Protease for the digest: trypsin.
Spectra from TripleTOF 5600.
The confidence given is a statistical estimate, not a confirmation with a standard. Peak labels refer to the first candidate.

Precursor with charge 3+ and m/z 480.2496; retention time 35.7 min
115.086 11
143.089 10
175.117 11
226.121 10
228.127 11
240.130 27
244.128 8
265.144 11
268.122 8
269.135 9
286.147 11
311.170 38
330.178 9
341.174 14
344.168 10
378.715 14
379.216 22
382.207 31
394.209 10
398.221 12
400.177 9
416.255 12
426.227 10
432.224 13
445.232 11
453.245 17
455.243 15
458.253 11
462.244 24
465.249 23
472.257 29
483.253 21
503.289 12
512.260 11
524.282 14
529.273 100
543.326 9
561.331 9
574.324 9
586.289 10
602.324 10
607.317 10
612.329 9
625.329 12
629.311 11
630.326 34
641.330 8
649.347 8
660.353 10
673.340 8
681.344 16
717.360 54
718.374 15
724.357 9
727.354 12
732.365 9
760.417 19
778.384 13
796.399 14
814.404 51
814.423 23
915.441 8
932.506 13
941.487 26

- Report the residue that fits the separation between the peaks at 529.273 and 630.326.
  Peak-to-peak difference 101.053; matches threonine (T), residue mass 101.048.

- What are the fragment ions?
  529.273 y(4) | 717.360 y(6) | 814.404 y(7) | 311.170 b(4) | 630.326 y(5) | 382.207 b(5) | 240.130 b(3) | 483.253 internal PAAAAT | 453.245 b(6) | 524.282 b(7) | 796.399 y(7)-H2O | 432.224 y(3) | 625.329 b(8) | 265.144 y(4)++ | 115.086 a(2) | 175.117 y(1) | 286.147 y(2)-H2O | 607.317 b(8)-H2O | 915.441 y(8) | 244.128 internal AAT

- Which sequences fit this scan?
  AAPAAAATPSTPQER, 99%